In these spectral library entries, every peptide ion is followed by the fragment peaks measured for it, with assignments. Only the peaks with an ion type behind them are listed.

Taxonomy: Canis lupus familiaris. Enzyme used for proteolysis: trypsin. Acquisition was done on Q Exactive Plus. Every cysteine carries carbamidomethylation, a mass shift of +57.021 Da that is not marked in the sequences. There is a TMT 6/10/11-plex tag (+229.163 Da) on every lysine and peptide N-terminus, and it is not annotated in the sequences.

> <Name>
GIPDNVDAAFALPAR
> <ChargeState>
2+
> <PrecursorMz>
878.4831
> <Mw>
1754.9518
(120.081 3082) [F immonium]
(141.102 954) [PA-CO internal]
(169.098 944) [PA internal]
(175.119 4442) [y1]
(213.087 831) [PD internal]
(230.170 9224) [cleaved tag]
(259.196 1583) [a1]
(287.191 9794) [b1]
(326.182 3108) [y3-NH3]
(327.131 1304) [PDN internal]
(343.210 2335) [y3]
(372.281 9589) [a2]
(400.275 10000) [b2]
(527.331 762) [y5]
(541.223 1122) [PDNVD internal]
(612.354 3132) [b4]
(726.399 933) [b5]
(745.435 790) [y7]
(816.472 6486) [y8]
(825.468 657) [b6]
(869.975 940) [prec-NH3(2+)]
(931.500 904) [y9]
(940.488 2358) [b7]
(1082.563 1217) [b9]
(1144.614 2687) [y11]
(1300.667 712) [b11]
(1301.673 748) [b11 M+1]
(1356.692 6998) [y13]
(1413.756 781) [b12]
$$$$
Chance of being right: 99%